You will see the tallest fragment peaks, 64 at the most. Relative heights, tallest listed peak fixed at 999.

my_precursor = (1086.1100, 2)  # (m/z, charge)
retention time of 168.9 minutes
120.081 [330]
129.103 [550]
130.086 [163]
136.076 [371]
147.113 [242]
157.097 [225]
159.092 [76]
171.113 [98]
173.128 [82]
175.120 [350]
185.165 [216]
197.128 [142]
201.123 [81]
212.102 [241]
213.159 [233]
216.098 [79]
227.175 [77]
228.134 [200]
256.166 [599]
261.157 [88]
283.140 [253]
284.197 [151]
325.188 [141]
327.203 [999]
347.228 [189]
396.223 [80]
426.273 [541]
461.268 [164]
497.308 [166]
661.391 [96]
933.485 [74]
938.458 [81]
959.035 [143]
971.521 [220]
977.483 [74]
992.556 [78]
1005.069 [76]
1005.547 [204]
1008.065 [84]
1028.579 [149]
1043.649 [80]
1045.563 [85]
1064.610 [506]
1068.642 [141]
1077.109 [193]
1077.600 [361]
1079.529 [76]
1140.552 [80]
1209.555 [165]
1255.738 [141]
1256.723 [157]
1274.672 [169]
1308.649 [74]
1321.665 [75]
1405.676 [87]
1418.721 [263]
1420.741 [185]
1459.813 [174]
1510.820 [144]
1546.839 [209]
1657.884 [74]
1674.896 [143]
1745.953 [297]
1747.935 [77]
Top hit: (+43.01)-LVAVAQSGFPLRVESINTVK 99%
Modified residues: carbamylation on the N-terminus | Theoretical neutral mass: 2170.2110 Da | Mass error: -2.6 ppm | Intensity explained: 55% | Protein: RalBP1-associated Eps domain-containing protein 1 (REPS1, Q96D71) | Position in protein: 75-94 | Protein's organism: Homo sapiens | Neutral mass: 2170.205 Da
Peak labels:
b3: 327.20
b2: 256.17
a1: 129.10
b4: 426.27
prec-17^2+: 1077.60
imm F: 120.08
y16: 1745.95
y1: 147.11
b1: 157.10
y14: 1546.84
internal IN: 228.13
prec-18^2+: 1077.11
y3: 347.23
y13: 1459.81
b5: 497.31
y4: 461.27
y1-17: 130.09
y9-17: 1028.58
b14: 1510.82
y15: 1674.90
y11: 1255.74
internal VA: 171.11
y6: 661.39
y19^2+: 1008.07
internal SI-28: 173.13
internal SI: 201.12
internal QS: 216.10
y15-17: 1657.88

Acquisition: The sample was obtained from Homo sapiens. Recorded for this sample: run type: fraction series; strain: HEK293; material: cells; dose: 250 µg peptide; fraction: 05. Protein digestion was performed with trypsin. How were the ions fragmented? By HCD.